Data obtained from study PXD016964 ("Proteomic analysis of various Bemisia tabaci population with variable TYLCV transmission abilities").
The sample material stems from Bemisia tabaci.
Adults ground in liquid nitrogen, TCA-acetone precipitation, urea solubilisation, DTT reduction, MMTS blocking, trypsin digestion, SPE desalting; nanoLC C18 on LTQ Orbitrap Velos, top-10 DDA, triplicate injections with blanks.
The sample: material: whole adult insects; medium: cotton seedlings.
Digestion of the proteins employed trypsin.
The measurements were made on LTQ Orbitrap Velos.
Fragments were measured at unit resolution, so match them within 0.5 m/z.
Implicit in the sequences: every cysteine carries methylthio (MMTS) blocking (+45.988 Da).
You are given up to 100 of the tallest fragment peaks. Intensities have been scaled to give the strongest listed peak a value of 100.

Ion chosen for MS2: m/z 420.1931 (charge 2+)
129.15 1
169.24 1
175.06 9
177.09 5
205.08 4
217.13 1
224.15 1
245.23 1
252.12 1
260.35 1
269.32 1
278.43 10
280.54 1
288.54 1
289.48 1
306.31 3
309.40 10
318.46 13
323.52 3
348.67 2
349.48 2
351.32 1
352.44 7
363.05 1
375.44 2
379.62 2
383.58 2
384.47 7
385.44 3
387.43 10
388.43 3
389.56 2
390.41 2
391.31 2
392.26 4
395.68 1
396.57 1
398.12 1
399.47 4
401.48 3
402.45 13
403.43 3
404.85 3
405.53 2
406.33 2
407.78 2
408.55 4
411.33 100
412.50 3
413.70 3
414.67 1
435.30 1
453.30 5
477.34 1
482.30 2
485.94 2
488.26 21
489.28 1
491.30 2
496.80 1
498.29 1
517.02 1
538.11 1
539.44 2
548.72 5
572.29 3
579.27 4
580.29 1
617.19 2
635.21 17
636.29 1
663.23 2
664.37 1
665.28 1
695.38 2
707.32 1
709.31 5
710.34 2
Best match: GFM[Oxidation]TPDR
ID confidence: 80%
Observed mass: 838.372 Da
What each peak is:
prec-H2O(2+) 411.33
y4 488.26
y5 635.21
y5(2+) 318.46
y3 387.43
y5-H2O(2+) 309.40
y1 175.06
b4 453.30
a2 177.09
b2 205.08
y3 isotope 388.43
y5 isotope 636.29
y4 isotope 489.28